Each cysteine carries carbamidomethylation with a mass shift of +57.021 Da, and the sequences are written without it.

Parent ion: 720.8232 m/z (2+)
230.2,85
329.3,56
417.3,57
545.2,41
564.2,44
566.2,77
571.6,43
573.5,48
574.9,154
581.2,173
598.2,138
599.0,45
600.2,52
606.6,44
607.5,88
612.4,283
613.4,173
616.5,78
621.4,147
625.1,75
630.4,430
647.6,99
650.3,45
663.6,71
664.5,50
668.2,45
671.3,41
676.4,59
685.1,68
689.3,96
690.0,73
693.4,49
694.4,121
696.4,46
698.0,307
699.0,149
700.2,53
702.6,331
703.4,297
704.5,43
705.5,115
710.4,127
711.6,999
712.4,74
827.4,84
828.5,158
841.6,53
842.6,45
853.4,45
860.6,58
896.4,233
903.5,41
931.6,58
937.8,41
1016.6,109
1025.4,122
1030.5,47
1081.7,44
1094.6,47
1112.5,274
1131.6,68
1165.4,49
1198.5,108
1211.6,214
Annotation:
b2: 230.2
b3: 329.3
b5: 545.2
y4: 581.2
b10^2: 630.4
y5-NH3: 693.4
y5: 710.4
precursor-H2O^2: 711.6
y6: 896.4
b8: 1016.6
y7: 1025.4
y8-H2O: 1094.6
y8: 1112.5
b9: 1131.6
y9: 1211.6
Top hit: TQVSEWERDQY [firm, 99%]
Modified residues: none
Formula: C62H89N17O23
Precursor error: +0.1 ppm
Explained intensity: 40%
Bonds covered: 9 of 10
Measured neutral mass: 1439.632 Da
Order not shown by the fragments: T1-Q2

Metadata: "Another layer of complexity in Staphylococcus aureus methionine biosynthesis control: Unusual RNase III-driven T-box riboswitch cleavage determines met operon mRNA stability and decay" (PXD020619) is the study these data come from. The analysed material came from Staphylococcus aureus subsp. aureus str. Newman. Proteins were subjected to digestion with trypsin. The experiment used CID for fragmentation. Fragment masses are of low resolution, good to about 0.5 m/z.